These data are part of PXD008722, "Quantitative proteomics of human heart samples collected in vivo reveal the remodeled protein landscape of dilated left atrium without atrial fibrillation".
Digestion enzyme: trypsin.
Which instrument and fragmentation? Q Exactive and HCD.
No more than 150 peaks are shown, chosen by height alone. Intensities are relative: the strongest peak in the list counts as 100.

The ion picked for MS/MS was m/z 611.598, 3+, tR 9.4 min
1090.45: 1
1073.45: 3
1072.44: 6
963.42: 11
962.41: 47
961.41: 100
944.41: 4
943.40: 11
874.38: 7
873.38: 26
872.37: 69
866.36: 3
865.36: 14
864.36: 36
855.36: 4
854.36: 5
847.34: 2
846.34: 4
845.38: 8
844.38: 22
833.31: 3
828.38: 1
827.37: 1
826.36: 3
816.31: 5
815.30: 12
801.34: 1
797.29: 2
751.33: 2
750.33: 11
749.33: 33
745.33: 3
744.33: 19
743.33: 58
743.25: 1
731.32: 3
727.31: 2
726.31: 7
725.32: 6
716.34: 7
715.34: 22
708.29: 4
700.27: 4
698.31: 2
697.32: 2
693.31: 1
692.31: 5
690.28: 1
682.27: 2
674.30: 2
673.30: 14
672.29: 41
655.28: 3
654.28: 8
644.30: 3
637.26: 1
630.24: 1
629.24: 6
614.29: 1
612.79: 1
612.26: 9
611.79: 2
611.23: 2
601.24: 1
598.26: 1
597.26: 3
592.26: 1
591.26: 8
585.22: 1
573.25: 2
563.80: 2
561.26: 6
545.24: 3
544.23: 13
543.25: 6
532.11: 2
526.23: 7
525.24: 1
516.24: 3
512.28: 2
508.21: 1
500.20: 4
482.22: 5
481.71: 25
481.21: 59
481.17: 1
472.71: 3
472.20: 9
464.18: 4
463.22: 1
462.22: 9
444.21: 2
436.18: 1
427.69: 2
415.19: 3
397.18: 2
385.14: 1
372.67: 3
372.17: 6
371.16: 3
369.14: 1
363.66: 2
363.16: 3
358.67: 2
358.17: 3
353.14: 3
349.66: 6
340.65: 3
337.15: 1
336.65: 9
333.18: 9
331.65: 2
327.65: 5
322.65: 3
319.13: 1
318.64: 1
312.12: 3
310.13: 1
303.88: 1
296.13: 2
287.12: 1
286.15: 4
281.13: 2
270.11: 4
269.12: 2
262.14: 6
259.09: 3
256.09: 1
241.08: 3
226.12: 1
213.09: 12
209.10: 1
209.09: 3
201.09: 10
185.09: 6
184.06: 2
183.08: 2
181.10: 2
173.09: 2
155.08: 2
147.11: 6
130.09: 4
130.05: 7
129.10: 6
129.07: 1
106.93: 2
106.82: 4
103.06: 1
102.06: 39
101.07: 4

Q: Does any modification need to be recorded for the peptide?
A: Yes. To report: deamidation on Q1.

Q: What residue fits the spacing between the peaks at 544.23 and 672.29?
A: Taking the difference yields 128.06, in agreement with glutamine (Q), residue mass 128.06.

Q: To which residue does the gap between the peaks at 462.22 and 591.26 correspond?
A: The separation is 129.04, consistent with glutamate (E) at residue mass 129.04.

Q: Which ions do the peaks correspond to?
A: y(1) +K (147.11); y(2) +D (262.14); y(3) +A (333.18); y(4) +E (462.22); y(5) +E (591.26); y(6) +T (692.31); y(7) +G (749.33); y(8) +D (864.36); y(9) +P (961.41); y(9)++ (481.21); y(10) +E (1090.45); b(2) +Q[Deamidated]R (286.15); b(3) +E (415.19); b(4) +E (544.23); b(5) +Q (672.29); b(5)++ (336.65); b(6) +A (743.33); b(6)++ (372.17); b(7) +E (872.37); y(1)-H2O (129.10); y(1)-NH3 (130.09); y(4)-H2O (444.21); y(5)-H2O (573.25); y(7)-H2O (731.32); y(8)-H2O (846.34); y(9)-H2O (943.40); y(9)-H2O++ (472.20); y(10)-H2O (1072.44); b(2)-NH3 (269.12); b(3)-H2O (397.18); b(4)-H2O (526.23); b(5)-H2O (654.28); b(5)-H2O++ (327.65); b(6)-H2O (725.32); b(6)-NH3 (726.31); b(6)-H2O++ (363.16); b(6)-NH3++ (363.66); b(7)-H2O (854.36); b(7)-H2O++ (427.69); a(1) (102.06); a(4) (516.24); a(5) (644.30); a(6) (715.34); a(7) (844.38); AE-CO internal (173.09); AE-H2O internal (183.08); PD-CO internal (185.09); AE internal (201.09); PD internal (213.09); EE-H2O internal (241.08); EE internal (259.09); PDG internal (270.11); PDGT internal (371.16); PDGTE internal (500.20); REEQ internal (543.25); PDGTEE internal (629.24); imm. Q (101.07); a(1) 13C (103.06); b(5)++ 13C (337.15); b(6)++ 13C (372.67); y(4) 13C (463.22); y(9)-H2O++ 13C (472.71); y(9)++ 13C (481.71); b(4) 13C (545.24); y(5) 13C (592.26); PDGTEE internal 13C (630.24); b(5) 13C (673.30); b(5) 13C2 (674.30); y(6) 13C (693.31); a(6) 13C (716.34); b(6)-NH3 13C (727.31); b(6) 13C (744.33); b(6) 13C2 (745.33); y(7) 13C (750.33); y(7) 13C2 (751.33); a(7) 13C (845.38); y(8)-H2O 13C (847.34); b(7)-H2O 13C (855.36); y(8) 13C (865.36); y(8) 13C2 (866.36); b(7) 13C (873.38); b(7) 13C2 (874.38); y(9)-H2O 13C (944.41); y(9) 13C (962.41); y(9) 13C2 (963.42); y(10)-H2O 13C (1073.45)

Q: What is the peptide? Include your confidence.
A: Q[Deamidated]REEQAEPDGTEEADK
Est. probability: 99%

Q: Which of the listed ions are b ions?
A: b2, b3, b4, b5, b6 and b7.